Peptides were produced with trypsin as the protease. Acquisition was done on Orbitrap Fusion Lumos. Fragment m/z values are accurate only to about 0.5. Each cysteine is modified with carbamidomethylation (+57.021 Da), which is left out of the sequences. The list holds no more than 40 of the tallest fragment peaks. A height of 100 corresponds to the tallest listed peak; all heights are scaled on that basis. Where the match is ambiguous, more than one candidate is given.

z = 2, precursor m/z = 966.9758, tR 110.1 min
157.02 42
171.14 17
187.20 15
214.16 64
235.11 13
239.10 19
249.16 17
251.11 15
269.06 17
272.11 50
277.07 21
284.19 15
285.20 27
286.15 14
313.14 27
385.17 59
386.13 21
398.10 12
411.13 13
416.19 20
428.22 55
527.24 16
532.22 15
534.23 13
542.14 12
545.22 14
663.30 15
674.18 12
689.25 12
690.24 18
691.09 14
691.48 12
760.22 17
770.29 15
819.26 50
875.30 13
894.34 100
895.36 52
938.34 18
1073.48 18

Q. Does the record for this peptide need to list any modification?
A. Yes, the peptide bears carbamylation on the N-terminus.

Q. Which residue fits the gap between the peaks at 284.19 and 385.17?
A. The interval measures 100.98 and matches threonine (T), residue mass 101.05.

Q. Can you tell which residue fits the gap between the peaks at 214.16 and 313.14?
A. With a residue mass of 99.07, valine (V) matches the gap of 98.98.

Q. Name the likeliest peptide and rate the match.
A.
1. (+43.01)-LGVDVYAVSTDTHFTHK (confidence 90%)

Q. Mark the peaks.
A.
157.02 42 b1
171.14 17 unknown
187.20 15 unknown
214.16 64 b2
235.11 13 unknown
239.10 19 unknown
249.16 17 unknown
251.11 15 unknown
269.06 17 unknown
272.11 50 unknown
277.07 21 unknown
284.19 15 y2
285.20 27 a3
286.15 14 unknown
313.14 27 b3
385.17 59 y3
386.13 21 y3 isotope
398.10 12 unknown
411.13 13 b4-NH3
416.19 20 unknown
428.22 55 b4
527.24 16 b5
532.22 15 y4
534.23 13 unknown
542.14 12 unknown
545.22 14 unknown
663.30 15 unknown
674.18 12 unknown
689.25 12 unknown
690.24 18 b6
691.09 14 unknown
691.48 12 unknown
760.22 17 unknown
770.29 15 y6
819.26 50 unknown
875.30 13 unknown
894.34 100 b16++
895.36 52 unknown
938.34 18 unknown
1073.48 18 y9

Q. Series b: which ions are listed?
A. b1, b2, b3, b4, b5, b6 and b16.

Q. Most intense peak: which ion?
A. m/z 894.34 = b16++; the first 16 residues (LGVDVYAVSTDTHFTH), charge 2+.